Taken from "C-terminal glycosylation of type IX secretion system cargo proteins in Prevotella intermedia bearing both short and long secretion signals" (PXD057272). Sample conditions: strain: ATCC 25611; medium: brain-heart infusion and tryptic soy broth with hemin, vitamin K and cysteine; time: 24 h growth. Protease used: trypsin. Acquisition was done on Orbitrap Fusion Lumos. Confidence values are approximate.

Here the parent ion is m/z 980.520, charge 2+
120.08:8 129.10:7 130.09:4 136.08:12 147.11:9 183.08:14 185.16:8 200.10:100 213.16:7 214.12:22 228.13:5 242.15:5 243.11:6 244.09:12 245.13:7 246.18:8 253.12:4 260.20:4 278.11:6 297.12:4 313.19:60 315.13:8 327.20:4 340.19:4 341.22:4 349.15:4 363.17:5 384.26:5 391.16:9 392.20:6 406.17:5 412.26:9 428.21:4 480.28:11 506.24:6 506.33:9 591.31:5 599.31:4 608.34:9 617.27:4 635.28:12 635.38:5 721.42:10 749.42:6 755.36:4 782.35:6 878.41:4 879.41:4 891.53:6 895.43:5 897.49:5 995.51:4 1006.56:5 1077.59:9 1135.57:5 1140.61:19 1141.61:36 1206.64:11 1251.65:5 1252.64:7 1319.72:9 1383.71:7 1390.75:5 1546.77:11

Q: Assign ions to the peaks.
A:
- y1+, 147.11
- y2+, 260.20
- y4+, 480.28
- y5+, 608.34
- y6+, 721.42
- y8+, 891.53
- y9+, 1006.56
- y10+, 1077.59
- y11+, 1206.64
- y12+, 1319.72
- y13+, 1390.75
- b2+, 214.12
- b3+, 327.20
- y1-H2O+, 129.10
- y1-NH3+, 130.09
- y5-NH3+, 591.31
- int(NEA-H2O), 297.12
- int(NEA), 315.13
- int(VIQ), 341.22
- int(QGY), 349.15
- int(AVIQ), 412.26
- int(INEA), 428.21
- imm(Y), 136.08

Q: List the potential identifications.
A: VNINEALEADAVIQGYIK, very strong

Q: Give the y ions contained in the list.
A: y1, y2, y4, y5, y6, y8, y9, y10, y11, y12 and y13.